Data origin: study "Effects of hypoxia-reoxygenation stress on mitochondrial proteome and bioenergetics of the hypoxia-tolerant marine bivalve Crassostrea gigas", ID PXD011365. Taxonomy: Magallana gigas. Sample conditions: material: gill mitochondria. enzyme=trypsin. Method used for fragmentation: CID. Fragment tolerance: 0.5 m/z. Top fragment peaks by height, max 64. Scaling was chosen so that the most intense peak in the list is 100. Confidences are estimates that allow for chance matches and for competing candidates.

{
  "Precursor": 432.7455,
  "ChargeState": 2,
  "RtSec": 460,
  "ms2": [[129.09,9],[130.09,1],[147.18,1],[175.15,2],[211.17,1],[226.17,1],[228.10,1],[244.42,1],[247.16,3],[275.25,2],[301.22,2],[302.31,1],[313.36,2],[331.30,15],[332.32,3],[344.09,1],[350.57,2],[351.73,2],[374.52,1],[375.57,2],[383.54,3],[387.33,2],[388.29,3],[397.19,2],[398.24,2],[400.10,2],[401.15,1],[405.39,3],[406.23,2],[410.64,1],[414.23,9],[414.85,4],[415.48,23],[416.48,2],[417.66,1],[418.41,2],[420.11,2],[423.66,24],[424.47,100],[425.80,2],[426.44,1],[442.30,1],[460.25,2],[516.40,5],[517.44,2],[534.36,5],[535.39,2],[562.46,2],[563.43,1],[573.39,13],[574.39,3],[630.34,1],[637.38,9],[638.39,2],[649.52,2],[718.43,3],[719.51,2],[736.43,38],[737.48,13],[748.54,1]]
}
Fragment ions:
| m/z | ion |
|---|---|
| 129.09 | y1-H2O |
| 275.25 | b2-NH3 |
| 331.30 | y3 |
| 388.29 | b3-NH3 |
| 405.39 | b3 |
| 423.66 | prec-H2O^2+ |
| 460.25 | y4 |
| 516.40 | b4-H2O |
| 534.36 | b4 |
| 535.39 | b4 M+1 |
| 573.39 | y5 |
| 574.39 | y5 M+1 |
| 736.43 | y6 |
| 737.48 | y6 M+1 |
Peptide call: KYLEPSK (prob. 0.99)
Mods: none | Molecular formula: C40H65N9O12 | Calculated monoisotopic mass: 863.4753 Da | Mass error: +1.4 ppm | Intensity explained: 39% | Backbone bonds with an ion: 4 of 6 | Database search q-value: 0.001 | Precursor neutral mass: 863.476 Da